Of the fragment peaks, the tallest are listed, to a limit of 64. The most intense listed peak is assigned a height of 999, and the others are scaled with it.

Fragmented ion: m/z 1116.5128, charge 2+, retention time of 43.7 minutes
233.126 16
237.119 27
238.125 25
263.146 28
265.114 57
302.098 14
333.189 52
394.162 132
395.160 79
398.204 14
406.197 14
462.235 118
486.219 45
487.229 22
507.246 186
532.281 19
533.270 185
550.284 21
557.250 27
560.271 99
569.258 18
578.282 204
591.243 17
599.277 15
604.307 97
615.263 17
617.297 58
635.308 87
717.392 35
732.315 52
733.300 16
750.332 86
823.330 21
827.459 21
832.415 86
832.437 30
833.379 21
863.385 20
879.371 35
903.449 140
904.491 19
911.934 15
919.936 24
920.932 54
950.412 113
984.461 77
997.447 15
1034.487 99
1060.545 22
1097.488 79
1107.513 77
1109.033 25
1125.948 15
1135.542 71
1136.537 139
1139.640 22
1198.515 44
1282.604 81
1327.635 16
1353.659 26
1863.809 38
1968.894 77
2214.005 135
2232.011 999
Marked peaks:
* 237.119 = a2
* 265.114 = b2
* 302.098 = internal GDE
* 333.189 = y3
* 394.162 = b3
* 406.197 = internal YEL
* 462.235 = y4
* 507.246 = b4
* 533.270 = y5
* 550.284 = a5
* 560.271 = b5-H2O
* 578.282 = b5
* 604.307 = y6
* 617.297 = b6-H2O
* 635.308 = b6
* 717.392 = y7
* 732.315 = b7-H2O
* 750.332 = b7
* 832.415 = y8
* 863.385 = y17²⁺
* 879.371 = b8
* 903.449 = y9
* 919.936 = y18²⁺
* 950.412 = b9
* 984.461 = y19²⁺
* 1034.487 = y10
* 1097.488 = b10
* 1107.513 = parent-H2O²⁺
* 1135.542 = y11
* 1198.515 = b11
* 1282.604 = y12
* 1353.659 = y13
* 2232.011 = parent
Suggested sequence: TYELAGDEAFTMADLAAEASR
Est. probability: 0.99
Close rivals: -
PTMs: none | Molecular formula: C95H146N24O36S | Precursor mass error: +2.6 ppm | Share of listed intensity explained: 77% | Taxon: Caulobacter vibrioides | Neutral mass: 2231.011 Da

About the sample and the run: This sample is of Caulobacter vibrioides NA1000 origin. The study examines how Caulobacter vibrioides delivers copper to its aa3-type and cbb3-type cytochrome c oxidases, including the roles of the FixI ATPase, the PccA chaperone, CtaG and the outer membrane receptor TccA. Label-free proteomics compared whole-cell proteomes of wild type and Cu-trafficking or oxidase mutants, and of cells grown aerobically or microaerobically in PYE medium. Sample details: strain: NA1000; material: whole cells. Cleavage enzyme: trypsin. Instrument = timsTOF Pro.